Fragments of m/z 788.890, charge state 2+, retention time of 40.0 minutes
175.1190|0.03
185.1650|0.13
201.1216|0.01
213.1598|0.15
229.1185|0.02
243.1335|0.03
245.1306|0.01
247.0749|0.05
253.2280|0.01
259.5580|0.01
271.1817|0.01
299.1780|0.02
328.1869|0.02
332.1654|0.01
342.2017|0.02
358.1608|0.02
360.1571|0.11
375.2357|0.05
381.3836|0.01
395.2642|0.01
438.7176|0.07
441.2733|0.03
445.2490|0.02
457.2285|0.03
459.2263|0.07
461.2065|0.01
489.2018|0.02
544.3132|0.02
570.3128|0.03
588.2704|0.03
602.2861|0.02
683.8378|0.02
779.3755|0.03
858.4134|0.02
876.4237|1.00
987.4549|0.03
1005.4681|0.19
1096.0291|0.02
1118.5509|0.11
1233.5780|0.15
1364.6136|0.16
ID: VLMDLEPGTMDSLR
ID confidence: 50%
Lower-ranked matches: VLMDLEPGTMDSIR 50%
The I/L forms fit the peaks equally well.
Measured neutral mass: 1575.765 Da
Fragment assignments, assuming the first: 175.1190 -> y(1) | 185.1650 -> a(2) | 201.1216 -> int. SL | 213.1598 -> b(2) | 229.1185 -> int. DL | 243.1335 -> int. LE | 245.1306 -> int. LM | 247.0749 -> int. MD | 358.1608 -> int. DLE | 360.1571 -> int. LMD | 375.2357 -> y(3) | 438.7176 -> y(8)++ | 459.2263 -> b(4) | 489.2018 -> int. MDLE | 779.3755 -> y(7) | 858.4134 -> y(8)-H2O | 876.4237 -> y(8) | 987.4549 -> y(9)-H2O | 1005.4681 -> y(9) | 1118.5509 -> y(10) | 1233.5780 -> y(11) | 1364.6136 -> y(12)

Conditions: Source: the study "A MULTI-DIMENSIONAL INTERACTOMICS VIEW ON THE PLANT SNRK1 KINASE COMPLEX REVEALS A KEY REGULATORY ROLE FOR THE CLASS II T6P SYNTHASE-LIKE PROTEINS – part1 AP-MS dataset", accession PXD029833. Sample source (organism): Arabidopsis thaliana. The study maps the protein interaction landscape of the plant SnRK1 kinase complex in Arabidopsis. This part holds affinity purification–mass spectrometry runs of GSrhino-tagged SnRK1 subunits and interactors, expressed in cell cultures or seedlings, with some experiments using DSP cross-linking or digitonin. Proteins were digested with trypsin.